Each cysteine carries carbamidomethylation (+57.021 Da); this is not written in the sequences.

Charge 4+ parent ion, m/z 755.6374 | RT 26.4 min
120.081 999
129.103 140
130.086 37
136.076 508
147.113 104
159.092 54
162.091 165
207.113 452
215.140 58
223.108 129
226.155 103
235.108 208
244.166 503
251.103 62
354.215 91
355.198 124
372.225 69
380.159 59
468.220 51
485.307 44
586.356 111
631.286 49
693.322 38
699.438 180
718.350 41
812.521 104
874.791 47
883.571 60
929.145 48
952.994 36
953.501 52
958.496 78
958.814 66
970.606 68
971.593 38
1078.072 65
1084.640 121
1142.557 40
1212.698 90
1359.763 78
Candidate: FSYSSGHVHLSSENKFQNSAILTIQPK [0.99]
Elemental formula: C135H207N37O42
Precursor error: +0.2 ppm
Intensity explained: 88%
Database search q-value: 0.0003
Organism: Homo sapiens
Order taken from the database: F1-S2, S4-V8, H9-L10, S11-K15
Explained peaks: 147.11 (y1) | 244.17 (y2) | 372.23 (y3) | 485.31 (y4) | 586.36 (y5) | 699.44 (y6) | 812.52 (y7) | 883.57 (y8) | 970.61 (y9) | 1084.64 (y10) | 1212.70 (y11) | 1359.76 (y12) | 952.99 (y17 2+) | 1078.07 (y19 2+) | 874.79 (y24 3+) | 929.15 (y25 3+) | 235.11 (b2) | 129.10 (y1-H2O) | 130.09 (y1-NH3) | 226.16 (y2-H2O) | 354.22 (y3-H2O) | 355.20 (y3-NH3) | 380.16 (b3-H2O) | 207.11 (a2) | 215.14 (internal LT) | 223.11 (internal SY-CO) | 251.10 (internal SY) | 120.08 (immonium F) | 136.08 (immonium Y) | 953.50 (y17 2+ iso1)

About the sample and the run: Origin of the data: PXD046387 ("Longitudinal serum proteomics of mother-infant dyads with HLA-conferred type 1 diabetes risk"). Sample: Homo sapiens. Conditions of this sample: material: cord blood serum; clinical group: HLA-conferred type 1 diabetes risk; time: birth. Cleavage enzyme: trypsin. Run on Q Exactive HF, fragmented with HCD.